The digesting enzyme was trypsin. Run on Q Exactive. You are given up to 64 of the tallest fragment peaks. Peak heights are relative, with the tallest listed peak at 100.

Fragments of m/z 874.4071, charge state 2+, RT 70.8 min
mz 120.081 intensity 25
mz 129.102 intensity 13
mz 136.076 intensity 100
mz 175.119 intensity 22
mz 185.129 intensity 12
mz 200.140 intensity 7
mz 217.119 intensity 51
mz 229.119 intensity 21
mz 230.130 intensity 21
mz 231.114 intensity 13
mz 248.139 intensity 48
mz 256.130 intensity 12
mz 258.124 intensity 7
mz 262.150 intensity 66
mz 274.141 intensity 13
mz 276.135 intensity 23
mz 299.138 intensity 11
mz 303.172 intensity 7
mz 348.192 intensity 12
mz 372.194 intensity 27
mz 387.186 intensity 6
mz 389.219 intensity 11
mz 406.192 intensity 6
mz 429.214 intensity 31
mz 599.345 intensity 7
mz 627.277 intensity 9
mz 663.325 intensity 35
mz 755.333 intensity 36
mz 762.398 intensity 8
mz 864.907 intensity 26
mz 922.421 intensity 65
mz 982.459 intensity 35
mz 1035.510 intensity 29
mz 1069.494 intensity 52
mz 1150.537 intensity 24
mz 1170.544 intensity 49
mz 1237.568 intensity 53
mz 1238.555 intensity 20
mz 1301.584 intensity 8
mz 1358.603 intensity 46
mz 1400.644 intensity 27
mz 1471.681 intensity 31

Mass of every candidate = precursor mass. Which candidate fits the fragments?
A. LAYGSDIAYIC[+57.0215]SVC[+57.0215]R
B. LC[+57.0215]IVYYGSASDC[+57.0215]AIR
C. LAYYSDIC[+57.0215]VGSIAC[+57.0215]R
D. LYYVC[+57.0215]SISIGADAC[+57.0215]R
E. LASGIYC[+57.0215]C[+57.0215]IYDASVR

C: LAYYSDIC[+57.0215]VGSIAC[+57.0215]R. b and y ions that find a matching peak: 4 for A, 1 for B, 11 for C, 3 for D and 2 for E.

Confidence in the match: 99%
Fragment matches: y1 (175.119); y3 (406.192); y6 (663.325); y7 (762.398); y8 (922.421); y9 (1035.510); y10 (1150.537); y11 (1237.568); y12 (1400.644); b2 (185.129); b3 (348.192); Y immonium (136.076)
Further peaks fit a co-eluting peptide: QFLGMTSGGLGAYSDSR, 2+, precursor 873.91. Ions: y2 (262.150); b2 (276.135); b3 (389.219); y5 (627.277); y7 (755.333); y10 (982.459); y11 (1069.494); y12 (1170.544); y13 (1301.584); y14 (1358.603); y15 (1471.681)